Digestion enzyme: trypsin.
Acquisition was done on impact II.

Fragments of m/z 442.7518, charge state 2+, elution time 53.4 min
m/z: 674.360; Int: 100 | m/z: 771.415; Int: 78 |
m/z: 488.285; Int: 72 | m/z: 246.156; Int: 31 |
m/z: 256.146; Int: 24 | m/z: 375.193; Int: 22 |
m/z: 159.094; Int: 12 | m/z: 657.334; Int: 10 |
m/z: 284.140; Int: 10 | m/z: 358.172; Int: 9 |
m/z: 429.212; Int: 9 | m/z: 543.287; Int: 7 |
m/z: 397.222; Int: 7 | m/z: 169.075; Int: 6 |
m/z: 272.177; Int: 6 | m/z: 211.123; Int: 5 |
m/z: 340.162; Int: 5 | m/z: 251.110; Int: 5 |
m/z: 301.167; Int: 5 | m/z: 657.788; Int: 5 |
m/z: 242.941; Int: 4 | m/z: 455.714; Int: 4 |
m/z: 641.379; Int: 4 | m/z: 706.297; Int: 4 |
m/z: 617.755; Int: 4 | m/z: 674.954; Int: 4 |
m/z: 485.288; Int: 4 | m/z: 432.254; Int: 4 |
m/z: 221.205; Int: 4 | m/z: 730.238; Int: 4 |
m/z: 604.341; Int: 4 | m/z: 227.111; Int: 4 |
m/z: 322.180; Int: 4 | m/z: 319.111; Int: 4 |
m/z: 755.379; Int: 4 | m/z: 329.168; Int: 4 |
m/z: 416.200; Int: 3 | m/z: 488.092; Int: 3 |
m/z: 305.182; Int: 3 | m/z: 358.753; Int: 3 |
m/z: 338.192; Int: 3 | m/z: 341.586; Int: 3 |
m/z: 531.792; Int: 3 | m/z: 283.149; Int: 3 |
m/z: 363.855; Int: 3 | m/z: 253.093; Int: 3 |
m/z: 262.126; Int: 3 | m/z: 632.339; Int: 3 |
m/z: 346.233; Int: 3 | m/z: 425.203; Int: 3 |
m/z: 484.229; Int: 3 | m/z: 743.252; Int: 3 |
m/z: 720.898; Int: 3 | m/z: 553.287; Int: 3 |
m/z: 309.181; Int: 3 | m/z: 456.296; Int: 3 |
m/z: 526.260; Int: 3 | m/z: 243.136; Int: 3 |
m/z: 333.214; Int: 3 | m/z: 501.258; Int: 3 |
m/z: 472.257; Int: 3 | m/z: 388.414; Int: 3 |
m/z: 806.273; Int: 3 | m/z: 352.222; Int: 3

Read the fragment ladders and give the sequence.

The precursor at m/z 442.7518 with charge 2+ has a neutral mass of 883.489 Da.

We read the y series from the C-terminus, starting from water plus a proton (19.018):
y2 246.156: +227.138 = a gap that fits A + R, or L/I + N, or Q + V (order open)
y3 375.193: +129.037 = E
y4 488.285: +113.092 = L/I
y5 674.360: +186.075 = W
y6 771.415: +97.055 = P
Last y -> MH+ (whole peptide): 113.08 = L/I

Combined: LPWLE{227.138}. These steps give only the mass of each gap. L is written for L/I.

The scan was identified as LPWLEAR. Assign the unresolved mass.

Gap 227.138 -> AR (227.138)
Whole peptide: calculated 883.492 Da, measured 883.489.

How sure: near certain, 99%
Peak annotations:
| m/z | ion |
|---|---|
| 674.360 | y5 |
| 771.415 | y6 |
| 488.285 | y4 |
| 246.156 | y2 |
| 256.146 | int. PW-CO |
| 375.193 | y3 |
| 159.094 | W immonium |
| 657.334 | y5-NH3 |
| 284.140 | int. PW |
| 358.172 | y3-NH3 |
| 429.212 | int. WLE |
| 397.222 | b3 |
| 329.168 | y5-NH3^2+ |